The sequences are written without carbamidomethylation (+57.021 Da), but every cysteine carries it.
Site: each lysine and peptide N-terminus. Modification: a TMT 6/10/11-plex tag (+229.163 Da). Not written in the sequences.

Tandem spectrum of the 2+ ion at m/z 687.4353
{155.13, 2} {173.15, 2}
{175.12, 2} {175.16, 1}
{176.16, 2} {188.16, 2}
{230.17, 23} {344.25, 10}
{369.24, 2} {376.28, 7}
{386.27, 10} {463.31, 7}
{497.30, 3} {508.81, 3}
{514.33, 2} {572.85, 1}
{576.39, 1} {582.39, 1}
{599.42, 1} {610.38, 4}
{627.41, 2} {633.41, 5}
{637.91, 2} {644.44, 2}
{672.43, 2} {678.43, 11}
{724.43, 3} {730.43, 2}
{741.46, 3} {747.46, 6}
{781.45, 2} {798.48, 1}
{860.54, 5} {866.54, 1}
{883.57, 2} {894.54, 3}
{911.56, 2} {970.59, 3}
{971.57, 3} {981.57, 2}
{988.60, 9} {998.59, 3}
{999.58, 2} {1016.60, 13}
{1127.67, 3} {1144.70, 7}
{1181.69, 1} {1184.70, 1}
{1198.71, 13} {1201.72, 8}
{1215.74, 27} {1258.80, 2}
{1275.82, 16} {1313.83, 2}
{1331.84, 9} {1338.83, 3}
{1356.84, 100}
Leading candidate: RQINGLSK
Match confidence: very strong
Chemical formula: C54[13C]8H110N16[15N]2O16
Monoisotopic mass: 1372.8556 Da
Precursor error: +0.3 ppm
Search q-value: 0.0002
Neutral mass: 1372.856 Da
Residues the ladder does not order: none
Fragment matches:
230.17  intact tag
376.28  y1+
386.27  b1+
463.31  y2+
497.30  b2-NH3+
514.33  b2+
576.39  y3+
599.42  a3+
610.38  b3-NH3+
627.41  b3+
633.41  y4+
678.43  p-H2O++
724.43  b4-NH3+
730.43  y5-NH3+
741.46  b4+
747.46  y5+
781.45  b5-NH3+
798.48  b5+
860.54  y6+
883.57  a6+
894.54  b6-NH3+
911.56  b6+
970.59  y7-H2O+
971.57  y7-NH3+
981.57  b7-NH3+
988.60  y7+
998.59  b7+

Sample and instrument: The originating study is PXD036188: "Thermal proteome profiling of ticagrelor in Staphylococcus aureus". organism=Staphylococcus aureus. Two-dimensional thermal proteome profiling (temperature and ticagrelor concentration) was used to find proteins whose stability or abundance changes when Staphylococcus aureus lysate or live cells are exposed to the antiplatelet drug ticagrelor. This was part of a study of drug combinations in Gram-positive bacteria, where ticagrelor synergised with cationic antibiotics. Experimental condition: tmt mix: ticagrelor doses and temperatures (2D thermal proteome profiling). The protease here was trypsin. Mass spectrometer used: Q Exactive.